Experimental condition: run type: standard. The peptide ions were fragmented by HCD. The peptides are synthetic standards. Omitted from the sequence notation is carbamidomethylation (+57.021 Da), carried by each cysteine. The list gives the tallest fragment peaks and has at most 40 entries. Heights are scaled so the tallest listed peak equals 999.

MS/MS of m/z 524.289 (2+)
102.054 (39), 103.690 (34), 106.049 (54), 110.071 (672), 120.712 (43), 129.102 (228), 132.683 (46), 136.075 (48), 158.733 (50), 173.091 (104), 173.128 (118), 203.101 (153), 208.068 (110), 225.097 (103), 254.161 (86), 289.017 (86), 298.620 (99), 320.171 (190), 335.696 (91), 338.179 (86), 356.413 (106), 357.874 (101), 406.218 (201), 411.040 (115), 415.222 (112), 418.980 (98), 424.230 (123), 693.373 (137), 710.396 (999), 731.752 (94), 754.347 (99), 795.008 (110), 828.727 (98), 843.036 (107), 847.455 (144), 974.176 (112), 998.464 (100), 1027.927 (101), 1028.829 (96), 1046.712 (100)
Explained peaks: 106.049 -> y1 +S | 710.396 -> y6 | 847.455 -> y7 +H | 424.230 -> y7(2+) | 338.179 -> b3 +LSH | 415.222 -> b7(2+) | 693.373 -> y6-17 | 320.171 -> b3-18 | 406.218 -> b7-18(2+) | 173.128 -> a2 | 225.097 -> int(SH) | 254.161 -> int(PR) | 110.071 -> Imm-H
Shortlist:
1. LSHPRHTLS, 99%
Formula: C45H74N16O13; Calculated monoisotopic mass: 1046.5621 Da; Explained intensity: 54%; Bonds covered: 4 of 8; Neutral mass: 1046.563 Da